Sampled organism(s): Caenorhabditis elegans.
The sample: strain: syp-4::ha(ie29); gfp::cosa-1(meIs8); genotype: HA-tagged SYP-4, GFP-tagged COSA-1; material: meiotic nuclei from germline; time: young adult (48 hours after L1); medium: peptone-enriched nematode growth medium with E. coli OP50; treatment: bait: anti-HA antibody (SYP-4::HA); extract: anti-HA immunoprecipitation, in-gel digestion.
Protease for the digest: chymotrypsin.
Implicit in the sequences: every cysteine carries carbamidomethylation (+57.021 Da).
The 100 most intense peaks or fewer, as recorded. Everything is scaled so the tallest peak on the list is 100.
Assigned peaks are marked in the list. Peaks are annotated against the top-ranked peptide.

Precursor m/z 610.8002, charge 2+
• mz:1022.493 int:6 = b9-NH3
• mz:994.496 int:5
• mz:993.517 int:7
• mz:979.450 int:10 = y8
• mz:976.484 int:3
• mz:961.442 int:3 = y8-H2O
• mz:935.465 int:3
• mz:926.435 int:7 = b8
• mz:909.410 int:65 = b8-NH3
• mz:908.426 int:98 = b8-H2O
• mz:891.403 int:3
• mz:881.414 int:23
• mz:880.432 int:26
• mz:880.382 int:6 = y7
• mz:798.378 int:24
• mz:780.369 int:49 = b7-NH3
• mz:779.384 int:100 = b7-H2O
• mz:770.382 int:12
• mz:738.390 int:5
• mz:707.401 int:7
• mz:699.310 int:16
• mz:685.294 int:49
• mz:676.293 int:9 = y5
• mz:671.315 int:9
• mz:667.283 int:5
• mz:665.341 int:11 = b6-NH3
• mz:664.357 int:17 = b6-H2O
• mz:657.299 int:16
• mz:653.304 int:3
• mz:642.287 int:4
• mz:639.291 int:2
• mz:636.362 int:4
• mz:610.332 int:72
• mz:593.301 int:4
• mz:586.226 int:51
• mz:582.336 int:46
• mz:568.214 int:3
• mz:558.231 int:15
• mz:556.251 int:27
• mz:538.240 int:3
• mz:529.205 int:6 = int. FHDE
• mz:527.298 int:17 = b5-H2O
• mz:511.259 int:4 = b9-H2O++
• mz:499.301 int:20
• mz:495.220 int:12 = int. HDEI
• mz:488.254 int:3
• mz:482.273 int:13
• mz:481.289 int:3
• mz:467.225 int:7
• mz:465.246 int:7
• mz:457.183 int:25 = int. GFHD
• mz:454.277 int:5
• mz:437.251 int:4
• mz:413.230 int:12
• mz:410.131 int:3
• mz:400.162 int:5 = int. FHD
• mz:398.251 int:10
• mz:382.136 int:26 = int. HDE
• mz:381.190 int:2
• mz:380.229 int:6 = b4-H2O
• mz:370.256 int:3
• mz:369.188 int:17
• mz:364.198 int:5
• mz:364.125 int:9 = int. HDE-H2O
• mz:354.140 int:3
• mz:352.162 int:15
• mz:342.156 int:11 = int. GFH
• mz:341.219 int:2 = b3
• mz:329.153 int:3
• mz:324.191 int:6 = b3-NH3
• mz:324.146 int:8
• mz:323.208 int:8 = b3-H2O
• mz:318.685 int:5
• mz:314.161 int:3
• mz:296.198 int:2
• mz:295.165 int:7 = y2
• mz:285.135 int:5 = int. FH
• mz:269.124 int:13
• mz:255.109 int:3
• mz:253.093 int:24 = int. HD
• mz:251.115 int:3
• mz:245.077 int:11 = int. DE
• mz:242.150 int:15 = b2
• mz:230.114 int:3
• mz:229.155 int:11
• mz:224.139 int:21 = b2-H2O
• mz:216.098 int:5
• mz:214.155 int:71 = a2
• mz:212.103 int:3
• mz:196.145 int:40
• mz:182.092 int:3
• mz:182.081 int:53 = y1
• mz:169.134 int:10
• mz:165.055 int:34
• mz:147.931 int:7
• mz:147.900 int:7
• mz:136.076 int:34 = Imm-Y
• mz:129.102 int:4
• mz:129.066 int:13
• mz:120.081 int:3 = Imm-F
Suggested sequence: QIVGFHDEIY (99%)
Elemental formula: C57H81N13O17
Monoisotopic mass: 1219.5873 Da
Cleavages seen: 5 of 9
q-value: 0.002
Peptide ends: one end was not made by the enzyme